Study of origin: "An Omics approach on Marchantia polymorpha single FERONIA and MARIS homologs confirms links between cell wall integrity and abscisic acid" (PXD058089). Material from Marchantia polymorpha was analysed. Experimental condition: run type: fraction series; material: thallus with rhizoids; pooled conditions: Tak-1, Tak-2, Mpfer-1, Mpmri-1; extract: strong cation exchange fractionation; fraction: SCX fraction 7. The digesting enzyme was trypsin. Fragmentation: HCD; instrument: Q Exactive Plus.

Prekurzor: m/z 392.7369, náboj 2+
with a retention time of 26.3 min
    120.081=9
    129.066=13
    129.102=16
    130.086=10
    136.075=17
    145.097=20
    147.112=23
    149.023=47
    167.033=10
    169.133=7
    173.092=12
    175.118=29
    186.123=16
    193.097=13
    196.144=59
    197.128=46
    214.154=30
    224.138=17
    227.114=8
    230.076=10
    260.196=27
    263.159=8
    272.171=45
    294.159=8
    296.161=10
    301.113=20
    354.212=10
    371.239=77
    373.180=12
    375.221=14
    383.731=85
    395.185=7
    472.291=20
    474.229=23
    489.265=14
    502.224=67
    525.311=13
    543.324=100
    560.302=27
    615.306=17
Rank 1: QIATPVR (almost certain, 99%)
PTMs: none
Elemental formula: C34H61N11O10
Monoisotopic mass: 783.4603 Da
Precursor error: -1.3 ppm
Explained intensity: 48%
Bonds covered: 4 of 6
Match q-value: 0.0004
From protein: RCC1-like domain-containing protein (AXG93_1765s1010, A0A176VGA7)
Protein positions: 273-279
Fragment matches:
    120.081=9 = ?
    129.066=13 = ?
    129.102=16 = ?
    130.086=10 = ?
    136.075=17 = ?
    145.097=20 = AT-CO internal
    147.112=23 = ?
    149.023=47 = ?
    167.033=10 = ?
    169.133=7 = PV-CO internal
    173.092=12 = AT internal
    175.118=29 = y1
    186.123=16 = ?
    193.097=13 = ?
    196.144=59 = ?
    197.128=46 = PV internal
    214.154=30 = a2
    224.138=17 = b2-H2O
    227.114=8 = ?
    230.076=10 = ?
    260.196=27 = ?
    263.159=8 = y5-H2O 2+
    272.171=45 = ?
    294.159=8 = ?
    296.161=10 = b3-NH3
    301.113=20 = ?
    354.212=10 = y3-NH3
    371.239=77 = y3
    373.180=12 = ?
    375.221=14 = ?
    383.731=85 = precursor-H2O 2+
    395.185=7 = ?
    472.291=20 = y4
    474.229=23 = ?
    489.265=14 = ?
    502.224=67 = ?
    525.311=13 = y5-H2O
    543.324=100 = y5
    560.302=27 = ?
    615.306=17 = ?
Probable co-eluting peptide: SREEIANDIK, 3+, precursor 392.21. Ions: y1 147.112, y2 260.196, b3 373.180, y3 375.221, y4 489.265, b4 502.224, y5 560.302, b5 615.306